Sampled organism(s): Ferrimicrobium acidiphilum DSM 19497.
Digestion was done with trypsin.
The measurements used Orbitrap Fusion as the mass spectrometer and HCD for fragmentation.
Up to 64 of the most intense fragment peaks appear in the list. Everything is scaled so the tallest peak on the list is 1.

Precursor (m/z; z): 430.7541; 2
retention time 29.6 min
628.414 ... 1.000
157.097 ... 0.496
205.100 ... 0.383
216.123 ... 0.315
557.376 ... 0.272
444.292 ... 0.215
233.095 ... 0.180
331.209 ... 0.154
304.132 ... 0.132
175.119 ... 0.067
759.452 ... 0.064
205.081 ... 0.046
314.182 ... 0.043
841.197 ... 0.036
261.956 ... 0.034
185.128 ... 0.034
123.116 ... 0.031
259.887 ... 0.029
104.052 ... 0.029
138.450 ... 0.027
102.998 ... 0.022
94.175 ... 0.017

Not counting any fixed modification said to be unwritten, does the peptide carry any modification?
No modifications to list.

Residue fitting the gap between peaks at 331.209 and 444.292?
A gap of 113.083 fits leucine or isoleucine (L/I), residue mass 113.084.

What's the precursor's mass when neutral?
In daltons, 859.494, from (m/z − 1.00728) × 2.

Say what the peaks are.
y(1) +R = 175.119; y(3) +GV = 331.209; y(4) +L = 444.292; y(5) +L = 557.376; y(6) +A = 628.414; y(7) +M = 759.452; b(2) +TM = 233.095; b(3) +A = 304.132; y(3)-NH3 = 314.182; a(2) = 205.100; GV internal = 157.097; AL internal = 185.128; immonium M = 104.052

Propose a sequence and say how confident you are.
TMALLGVR
Conf.: 99%

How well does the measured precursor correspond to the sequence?
Theory gives m/z 430.7548; the error is then -1.5 ppm.

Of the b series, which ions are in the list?
b2 and b3.

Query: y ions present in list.
y1, y3, y4, y5, y6 and y7.

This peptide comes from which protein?
(S)-mandelate dehydrogenase (mdlB2, A0A0D8FUE4), residues 382 to 389.